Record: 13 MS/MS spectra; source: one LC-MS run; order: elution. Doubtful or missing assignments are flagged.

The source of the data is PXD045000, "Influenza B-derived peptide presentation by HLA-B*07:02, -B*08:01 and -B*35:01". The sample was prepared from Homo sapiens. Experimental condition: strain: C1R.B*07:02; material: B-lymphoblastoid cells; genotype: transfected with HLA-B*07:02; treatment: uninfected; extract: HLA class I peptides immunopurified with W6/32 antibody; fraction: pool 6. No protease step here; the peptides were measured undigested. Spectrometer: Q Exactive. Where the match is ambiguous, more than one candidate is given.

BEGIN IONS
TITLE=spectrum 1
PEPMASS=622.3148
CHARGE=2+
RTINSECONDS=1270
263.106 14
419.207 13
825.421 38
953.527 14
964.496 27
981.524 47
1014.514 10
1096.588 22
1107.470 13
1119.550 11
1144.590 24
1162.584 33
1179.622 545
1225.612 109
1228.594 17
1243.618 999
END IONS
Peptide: unassigned

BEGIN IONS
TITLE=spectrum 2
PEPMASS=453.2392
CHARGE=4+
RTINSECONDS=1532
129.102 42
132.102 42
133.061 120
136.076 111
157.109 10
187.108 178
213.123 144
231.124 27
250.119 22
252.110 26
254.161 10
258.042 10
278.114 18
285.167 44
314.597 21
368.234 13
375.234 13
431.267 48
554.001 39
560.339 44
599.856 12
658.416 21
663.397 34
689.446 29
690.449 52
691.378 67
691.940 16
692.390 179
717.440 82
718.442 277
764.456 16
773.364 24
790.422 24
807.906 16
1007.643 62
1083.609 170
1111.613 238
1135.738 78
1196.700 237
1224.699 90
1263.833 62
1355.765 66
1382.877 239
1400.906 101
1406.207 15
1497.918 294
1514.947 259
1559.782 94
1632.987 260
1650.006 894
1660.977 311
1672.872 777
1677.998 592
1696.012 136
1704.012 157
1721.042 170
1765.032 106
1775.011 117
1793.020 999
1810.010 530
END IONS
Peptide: no confident match

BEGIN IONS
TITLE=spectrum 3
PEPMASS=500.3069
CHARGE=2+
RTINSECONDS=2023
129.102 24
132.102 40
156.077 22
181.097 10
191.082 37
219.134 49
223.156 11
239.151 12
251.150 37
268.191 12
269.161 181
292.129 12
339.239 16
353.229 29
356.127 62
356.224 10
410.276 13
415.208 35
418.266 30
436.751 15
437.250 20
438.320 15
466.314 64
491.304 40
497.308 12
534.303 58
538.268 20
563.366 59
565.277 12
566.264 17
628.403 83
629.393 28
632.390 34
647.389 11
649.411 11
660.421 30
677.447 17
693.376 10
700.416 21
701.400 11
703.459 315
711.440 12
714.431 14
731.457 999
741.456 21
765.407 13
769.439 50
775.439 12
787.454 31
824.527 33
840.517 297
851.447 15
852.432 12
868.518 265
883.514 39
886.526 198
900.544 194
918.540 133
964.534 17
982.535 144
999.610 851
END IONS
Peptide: VPRICSLVI
ID confidence: more likely than not
Identified fragments: y1 at 132.102, b3 at 353.229, a4 at 438.320, b4 at 466.314, precursor-H2O++ at 491.304, y5 at 534.303, y6 at 647.389, b7 at 769.439, a8 at 840.517, b8 at 868.518, y8-NH3 at 883.514, y8 at 900.544, precursor at 999.610

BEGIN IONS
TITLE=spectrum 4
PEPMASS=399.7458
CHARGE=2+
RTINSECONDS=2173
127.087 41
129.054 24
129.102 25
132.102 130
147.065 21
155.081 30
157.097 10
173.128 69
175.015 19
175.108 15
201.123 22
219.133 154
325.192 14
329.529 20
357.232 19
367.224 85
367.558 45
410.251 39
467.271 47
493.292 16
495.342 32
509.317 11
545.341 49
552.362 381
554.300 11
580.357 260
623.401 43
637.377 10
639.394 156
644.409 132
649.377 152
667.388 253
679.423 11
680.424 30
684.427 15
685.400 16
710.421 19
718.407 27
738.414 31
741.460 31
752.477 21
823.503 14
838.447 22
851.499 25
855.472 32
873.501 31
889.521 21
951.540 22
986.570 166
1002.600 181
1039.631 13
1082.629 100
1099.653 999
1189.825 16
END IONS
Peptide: GPVRGISI
ID confidence: almost certain
PTMs: none | Chemical formula: C35H63N11O10 | Share of listed intensity explained: 45% | Taxon: Homo sapiens | Stretches of unproven order: none
Identified fragments: a2 at 127.087, y1 at 132.102, b2 at 155.081, y2-H2O at 201.123, y2 at 219.133, b7-H2O++ at 325.192, b4 at 410.251, b5 at 467.271, y5 at 545.341, a6 at 552.362, b6 at 580.357, a7 at 639.394, y6 at 644.409, b7-H2O at 649.377, b7 at 667.388, y7 at 741.460

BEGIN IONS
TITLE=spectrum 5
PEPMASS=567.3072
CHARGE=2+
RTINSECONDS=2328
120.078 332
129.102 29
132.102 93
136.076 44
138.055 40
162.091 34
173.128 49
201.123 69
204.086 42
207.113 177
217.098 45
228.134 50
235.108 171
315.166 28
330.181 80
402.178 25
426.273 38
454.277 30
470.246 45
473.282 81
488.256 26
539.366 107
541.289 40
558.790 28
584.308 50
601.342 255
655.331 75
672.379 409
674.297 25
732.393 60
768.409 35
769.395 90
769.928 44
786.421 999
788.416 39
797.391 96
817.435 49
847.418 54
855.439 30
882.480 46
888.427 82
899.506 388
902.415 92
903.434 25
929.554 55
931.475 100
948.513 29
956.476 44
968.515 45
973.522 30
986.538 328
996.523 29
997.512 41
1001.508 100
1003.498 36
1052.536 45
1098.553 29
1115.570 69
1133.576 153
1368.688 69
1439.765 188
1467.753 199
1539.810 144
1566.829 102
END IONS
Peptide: FSINAQRNAL
ID confidence: almost certain
PTMs: none | Chemical formula: C49H80N16O15 | Share of listed intensity explained: 55% | Taxon: Homo sapiens | Stretches of unproven order: none
Identified fragments: y1 at 132.102, internal-SI-CO at 173.128, internal-SI at 201.123, a2 at 207.113, b2-H2O at 217.098, internal-IN at 228.134, b2 at 235.108, internal-SIN at 315.166, b3-H2O at 330.181, internal-NAQR at 470.246, y4 at 473.282, precursor-NH3++ at 558.790, y5 at 601.342, y6 at 672.379, y7-NH3 at 769.395, y7 at 786.421, b7 at 817.435, y8-NH3 at 882.480, y8 at 899.506, b8 at 931.475, y9 at 986.538

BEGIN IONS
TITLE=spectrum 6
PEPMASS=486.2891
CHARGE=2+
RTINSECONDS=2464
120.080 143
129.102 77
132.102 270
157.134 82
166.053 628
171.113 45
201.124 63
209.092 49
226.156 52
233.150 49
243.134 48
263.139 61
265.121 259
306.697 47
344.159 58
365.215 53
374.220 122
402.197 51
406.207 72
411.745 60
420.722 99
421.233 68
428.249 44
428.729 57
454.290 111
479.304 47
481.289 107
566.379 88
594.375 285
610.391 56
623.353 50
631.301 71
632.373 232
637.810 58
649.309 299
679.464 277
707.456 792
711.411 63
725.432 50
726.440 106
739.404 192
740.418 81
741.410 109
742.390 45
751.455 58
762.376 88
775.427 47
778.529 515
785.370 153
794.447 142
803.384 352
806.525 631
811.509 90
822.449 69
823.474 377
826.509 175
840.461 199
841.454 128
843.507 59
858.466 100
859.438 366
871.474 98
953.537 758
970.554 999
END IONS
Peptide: RPNIILVM[Oxidation]
ID confidence: more likely than not
Identified fragments: y1 at 166.053, y2-CH4SO at 201.124, y2 at 265.121, precursor-CH4SO++ at 454.290, b4 at 481.289, a5 at 566.379, b5 at 594.375, a6 at 679.464, b6 at 707.456, a7 at 778.529, b7 at 806.525

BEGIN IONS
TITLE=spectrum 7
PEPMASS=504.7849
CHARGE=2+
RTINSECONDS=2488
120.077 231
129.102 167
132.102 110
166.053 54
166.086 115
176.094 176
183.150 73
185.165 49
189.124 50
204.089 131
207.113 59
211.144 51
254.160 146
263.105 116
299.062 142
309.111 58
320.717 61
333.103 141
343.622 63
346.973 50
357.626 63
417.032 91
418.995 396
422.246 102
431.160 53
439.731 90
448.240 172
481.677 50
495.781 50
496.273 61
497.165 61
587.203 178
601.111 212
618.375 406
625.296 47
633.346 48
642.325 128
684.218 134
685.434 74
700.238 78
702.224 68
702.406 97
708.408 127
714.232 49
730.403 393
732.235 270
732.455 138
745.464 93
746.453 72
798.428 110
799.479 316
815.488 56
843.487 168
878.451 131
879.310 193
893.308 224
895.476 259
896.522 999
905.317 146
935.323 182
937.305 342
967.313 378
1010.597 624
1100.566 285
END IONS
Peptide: unidentified

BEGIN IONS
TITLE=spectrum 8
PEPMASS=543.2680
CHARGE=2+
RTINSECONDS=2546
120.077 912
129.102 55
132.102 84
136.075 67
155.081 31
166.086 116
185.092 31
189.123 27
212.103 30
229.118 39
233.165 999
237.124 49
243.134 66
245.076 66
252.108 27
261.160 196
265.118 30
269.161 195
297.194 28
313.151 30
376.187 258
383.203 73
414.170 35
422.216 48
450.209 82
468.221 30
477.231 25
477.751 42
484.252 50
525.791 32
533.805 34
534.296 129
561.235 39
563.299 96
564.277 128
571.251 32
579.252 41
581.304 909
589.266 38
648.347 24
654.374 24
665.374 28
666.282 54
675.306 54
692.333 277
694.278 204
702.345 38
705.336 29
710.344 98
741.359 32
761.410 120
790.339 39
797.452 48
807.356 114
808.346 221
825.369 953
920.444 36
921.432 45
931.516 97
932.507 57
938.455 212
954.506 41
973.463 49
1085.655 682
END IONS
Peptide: FLDEPTNHL
ID confidence: almost certain
PTMs: none | Chemical formula: C49H72N12O16 | Share of listed intensity explained: 59% | Taxon: Homo sapiens | Stretches of unproven order: none
Identified fragments: y1 at 132.102, internal-LD at 229.118, a2 at 233.165, internal-DE at 245.076, internal-NH at 252.108, b2 at 261.160, y2 at 269.161, internal-PTN at 313.151, b3 at 376.187, y3 at 383.203, internal-PTNH at 450.209, y4 at 484.252, y5-H2O at 563.299, y5-NH3 at 564.277, y5 at 581.304, y6-H2O at 692.333, y6 at 710.344, y7-H2O at 807.356, y7-NH3 at 808.346, y7 at 825.369, y8-H2O at 920.444, y8-NH3 at 921.432, y8 at 938.455

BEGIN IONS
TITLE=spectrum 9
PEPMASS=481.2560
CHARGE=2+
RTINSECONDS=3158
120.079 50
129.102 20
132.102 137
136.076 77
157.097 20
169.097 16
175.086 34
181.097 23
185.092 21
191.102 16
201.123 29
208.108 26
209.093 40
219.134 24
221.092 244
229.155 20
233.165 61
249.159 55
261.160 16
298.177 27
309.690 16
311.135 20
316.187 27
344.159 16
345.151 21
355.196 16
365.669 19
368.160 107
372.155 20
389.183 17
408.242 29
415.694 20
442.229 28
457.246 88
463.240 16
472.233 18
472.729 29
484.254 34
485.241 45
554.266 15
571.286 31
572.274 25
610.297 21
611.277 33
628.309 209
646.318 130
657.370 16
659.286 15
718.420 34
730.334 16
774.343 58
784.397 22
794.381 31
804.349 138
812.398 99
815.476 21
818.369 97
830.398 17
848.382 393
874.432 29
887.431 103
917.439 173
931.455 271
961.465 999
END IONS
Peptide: QPYISGPSL
ID confidence: highly likely
PTMs: none | Chemical formula: C44H68N10O14 | Share of listed intensity explained: 23% | Taxon: Homo sapiens | Stretches of unproven order: Q1-Y3, I4-G6
Identified fragments: y1 at 132.102, imm. Y at 136.076, y2-H2O at 201.123, b2-H2O at 208.108, b2-NH3 at 209.093, y2 at 219.134, y3-H2O at 298.177, y3 at 316.187, y4-H2O at 355.196, b3-NH3 at 372.155, b3 at 389.183, y5-H2O at 442.229, b4-H2O at 484.254, b4-NH3 at 485.241, b5-H2O at 571.286, b5-NH3 at 572.274, b6-H2O at 628.309, b6 at 646.318, b8-H2O at 812.398, b8 at 830.398

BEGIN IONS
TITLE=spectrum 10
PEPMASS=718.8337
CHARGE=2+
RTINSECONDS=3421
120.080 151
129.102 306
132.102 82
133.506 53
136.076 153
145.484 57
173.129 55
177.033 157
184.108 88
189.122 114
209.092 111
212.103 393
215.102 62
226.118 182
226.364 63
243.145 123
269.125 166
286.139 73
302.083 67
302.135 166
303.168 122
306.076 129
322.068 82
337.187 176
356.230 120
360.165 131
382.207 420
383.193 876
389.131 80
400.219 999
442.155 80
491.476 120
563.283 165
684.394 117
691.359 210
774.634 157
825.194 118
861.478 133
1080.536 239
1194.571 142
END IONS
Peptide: VDSLSEGDAYPNGL
ID confidence: almost certain
PTMs: none | Chemical formula: C61H93N15O25 | Share of listed intensity explained: 48% | Taxon: Homo sapiens | Stretches of unproven order: V1-D2, L4-A9
Identified fragments: y1 at 132.102, imm. Y at 136.076, y2 at 189.122, b2 at 215.102, internal-PNG at 269.125, y3-NH3 at 286.139, b3 at 302.135, y3 at 303.168, y4-H2O at 382.207, y4-NH3 at 383.193, internal-SEGD at 389.131, y4 at 400.219, y5 at 563.283

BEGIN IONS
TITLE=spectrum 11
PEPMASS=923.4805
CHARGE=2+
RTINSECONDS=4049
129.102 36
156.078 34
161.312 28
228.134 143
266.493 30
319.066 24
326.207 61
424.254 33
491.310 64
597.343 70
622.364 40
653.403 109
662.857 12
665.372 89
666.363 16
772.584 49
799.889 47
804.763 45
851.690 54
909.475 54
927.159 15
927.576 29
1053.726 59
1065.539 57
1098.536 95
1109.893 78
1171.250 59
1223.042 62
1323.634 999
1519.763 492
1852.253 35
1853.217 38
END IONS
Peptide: INVPVPQFGGGDPADIIH
ID confidence: highly likely
PTMs: none | Chemical formula: C84H128N22O25 | Share of listed intensity explained: 62% | Taxon: Homo sapiens | Stretches of unproven order: I1-N2, P6-Q7, F8-D12, P13-I17
Identified fragments: y1 at 156.078, b2 at 228.134, b4 at 424.254, y6 at 665.372, y11 at 1098.536, y13 at 1323.634, y15 at 1519.763

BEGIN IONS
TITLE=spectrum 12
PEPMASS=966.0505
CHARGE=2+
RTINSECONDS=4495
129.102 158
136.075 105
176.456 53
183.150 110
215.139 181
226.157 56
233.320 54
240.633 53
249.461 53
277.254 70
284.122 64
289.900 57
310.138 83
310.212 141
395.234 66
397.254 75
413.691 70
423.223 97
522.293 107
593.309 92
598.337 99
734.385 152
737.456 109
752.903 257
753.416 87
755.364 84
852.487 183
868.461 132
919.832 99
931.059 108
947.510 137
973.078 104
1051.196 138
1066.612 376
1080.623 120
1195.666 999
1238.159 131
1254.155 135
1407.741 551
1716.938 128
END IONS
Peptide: none found

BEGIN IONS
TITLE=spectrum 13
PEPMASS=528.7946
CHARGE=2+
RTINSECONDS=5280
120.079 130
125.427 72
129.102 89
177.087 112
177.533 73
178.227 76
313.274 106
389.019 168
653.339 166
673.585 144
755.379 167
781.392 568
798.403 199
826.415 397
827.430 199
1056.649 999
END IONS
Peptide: not identified